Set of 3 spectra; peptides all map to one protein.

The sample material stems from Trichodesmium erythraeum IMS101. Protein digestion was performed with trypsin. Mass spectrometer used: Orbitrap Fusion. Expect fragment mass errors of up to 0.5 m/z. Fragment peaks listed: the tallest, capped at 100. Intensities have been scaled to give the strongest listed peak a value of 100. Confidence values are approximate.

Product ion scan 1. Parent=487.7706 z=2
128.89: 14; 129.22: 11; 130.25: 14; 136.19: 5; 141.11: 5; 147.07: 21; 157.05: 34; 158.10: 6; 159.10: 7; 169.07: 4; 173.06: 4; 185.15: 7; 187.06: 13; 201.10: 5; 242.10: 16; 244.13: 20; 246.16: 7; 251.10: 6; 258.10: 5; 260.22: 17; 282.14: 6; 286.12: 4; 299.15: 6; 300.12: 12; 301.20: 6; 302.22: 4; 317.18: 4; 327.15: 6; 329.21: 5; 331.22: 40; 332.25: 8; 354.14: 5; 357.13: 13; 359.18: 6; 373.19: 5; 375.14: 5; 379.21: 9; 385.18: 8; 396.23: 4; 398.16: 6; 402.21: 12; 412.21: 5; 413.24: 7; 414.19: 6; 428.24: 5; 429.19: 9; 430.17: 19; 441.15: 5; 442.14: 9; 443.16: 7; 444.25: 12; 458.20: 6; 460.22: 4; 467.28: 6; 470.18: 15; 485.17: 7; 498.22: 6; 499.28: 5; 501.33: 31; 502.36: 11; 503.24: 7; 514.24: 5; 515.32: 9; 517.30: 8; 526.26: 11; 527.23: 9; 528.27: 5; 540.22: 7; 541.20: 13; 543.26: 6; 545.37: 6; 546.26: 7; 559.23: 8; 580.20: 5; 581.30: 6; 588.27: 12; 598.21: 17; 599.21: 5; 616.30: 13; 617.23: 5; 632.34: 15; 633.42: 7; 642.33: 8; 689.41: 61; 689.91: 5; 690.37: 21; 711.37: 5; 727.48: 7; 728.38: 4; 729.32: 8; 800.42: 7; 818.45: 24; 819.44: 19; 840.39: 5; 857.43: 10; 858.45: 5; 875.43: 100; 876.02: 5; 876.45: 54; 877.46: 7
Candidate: VGEGMGLAIK
Certainty: high, 99%
Assignments:
y9 875.43
y7 689.41
y3 331.22
b2 157.05
y5 501.33
y8 818.45
y1 147.07
y2 260.22
y2-H2O 242.10
y6 632.34
a7 616.30
y4 444.25
a2 or y1-H2O 129.22
y5 M+1 502.36
y9-H2O 857.43
y6 M+1 633.42
a3 258.10
b3 286.12

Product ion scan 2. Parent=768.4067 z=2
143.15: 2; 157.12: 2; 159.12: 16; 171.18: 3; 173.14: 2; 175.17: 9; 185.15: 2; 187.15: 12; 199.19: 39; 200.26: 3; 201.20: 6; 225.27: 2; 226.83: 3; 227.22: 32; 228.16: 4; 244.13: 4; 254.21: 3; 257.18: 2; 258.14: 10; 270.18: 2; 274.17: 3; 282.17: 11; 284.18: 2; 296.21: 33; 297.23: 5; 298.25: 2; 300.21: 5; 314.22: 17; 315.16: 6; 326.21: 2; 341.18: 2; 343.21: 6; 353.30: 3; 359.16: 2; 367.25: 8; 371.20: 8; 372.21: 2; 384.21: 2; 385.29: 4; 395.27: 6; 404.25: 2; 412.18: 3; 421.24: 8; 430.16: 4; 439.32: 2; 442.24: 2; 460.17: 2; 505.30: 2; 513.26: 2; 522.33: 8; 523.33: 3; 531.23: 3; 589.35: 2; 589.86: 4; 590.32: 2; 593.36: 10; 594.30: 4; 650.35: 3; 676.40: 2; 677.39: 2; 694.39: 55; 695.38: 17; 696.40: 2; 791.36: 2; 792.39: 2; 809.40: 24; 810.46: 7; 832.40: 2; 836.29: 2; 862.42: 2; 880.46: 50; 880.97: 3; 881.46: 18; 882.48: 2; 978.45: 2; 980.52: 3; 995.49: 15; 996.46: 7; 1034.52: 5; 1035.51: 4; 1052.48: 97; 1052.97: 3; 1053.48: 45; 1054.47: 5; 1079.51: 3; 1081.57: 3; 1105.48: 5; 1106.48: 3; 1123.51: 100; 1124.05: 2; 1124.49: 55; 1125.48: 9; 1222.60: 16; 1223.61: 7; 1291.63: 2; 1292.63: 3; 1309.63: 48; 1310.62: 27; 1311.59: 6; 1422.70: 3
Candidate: ILSVAGDADTATFVR
Certainty: high, 99%
Assignments:
y11 1123.51
y10 1052.48
y6 694.39
y8 880.46
y13 1309.63
a2 199.19
b3-H2O 296.21
b2 227.22
y13 M+1 1310.62
y7 809.40
b3 314.22
y6 M+1 695.38
y12 1222.60
y9 995.49
y5 593.36
y1 175.17
y3 421.24
y4 522.33
y7 M+1 810.46
y12 M+1 1223.61
b4-H2O 395.27
y11-H2O 1105.48
y10-H2O 1034.52
a4 385.29
y5 M+1 594.30
y2 274.17
y14 1422.70
y13-NH3 1292.63
y7-NH3 792.39
y3-NH3 404.25
y2-NH3 257.18
y8-H2O 862.42
y13-H2O 1291.63
y7-H2O 791.36
y1-H2O 157.12

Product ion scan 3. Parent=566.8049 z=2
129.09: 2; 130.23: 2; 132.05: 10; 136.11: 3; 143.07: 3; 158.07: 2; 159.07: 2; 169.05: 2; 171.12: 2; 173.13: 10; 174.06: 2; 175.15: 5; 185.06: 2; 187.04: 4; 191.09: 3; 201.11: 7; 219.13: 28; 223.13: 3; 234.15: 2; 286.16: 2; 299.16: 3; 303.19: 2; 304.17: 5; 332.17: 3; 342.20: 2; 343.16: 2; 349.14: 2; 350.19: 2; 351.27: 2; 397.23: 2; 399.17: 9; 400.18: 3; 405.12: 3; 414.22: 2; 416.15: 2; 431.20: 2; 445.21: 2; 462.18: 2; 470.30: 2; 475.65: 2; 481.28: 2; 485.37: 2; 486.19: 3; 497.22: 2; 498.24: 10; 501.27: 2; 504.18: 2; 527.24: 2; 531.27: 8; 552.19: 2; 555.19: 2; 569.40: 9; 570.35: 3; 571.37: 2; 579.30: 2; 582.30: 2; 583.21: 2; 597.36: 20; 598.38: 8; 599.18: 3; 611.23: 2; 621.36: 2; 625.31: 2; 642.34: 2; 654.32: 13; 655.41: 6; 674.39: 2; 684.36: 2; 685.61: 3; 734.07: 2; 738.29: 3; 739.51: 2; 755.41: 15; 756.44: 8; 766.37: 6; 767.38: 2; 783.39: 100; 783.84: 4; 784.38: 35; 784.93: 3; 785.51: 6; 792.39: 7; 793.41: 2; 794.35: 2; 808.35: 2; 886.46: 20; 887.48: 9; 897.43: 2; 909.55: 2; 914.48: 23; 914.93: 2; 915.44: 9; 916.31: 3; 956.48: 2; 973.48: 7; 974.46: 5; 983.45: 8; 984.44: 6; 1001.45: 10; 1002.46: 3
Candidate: RLEVVGEMSI
Certainty: high, 99%
Assignments:
b7 783.39
y2 219.13
b8 914.48
b5 597.36
a8 886.46
a7 755.41
b6 654.32
b9 1001.45
y1 132.05
b4 498.24
b3 399.17
a5 569.40
b5 M+1 598.38
b9-H2O 983.45
y2-H2O 201.11
a9 973.48
b7-NH3 766.37
b6 M+1 655.41
b9 M+1 1002.46
y3-H2O 332.17
b3 M+1 400.18
a4 470.30
b7-NH3 M+1 767.38
a1 129.09
b4-NH3 481.28

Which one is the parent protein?
Asparaginase (Tery_4641, Q10VW2).

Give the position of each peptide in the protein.
ILSVAGDADTATFVR (39-53), VGEGMGLAIK (255-264), RLEVVGEMSI (307-316).

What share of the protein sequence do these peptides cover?
They cover 35 of 316 residues (11%).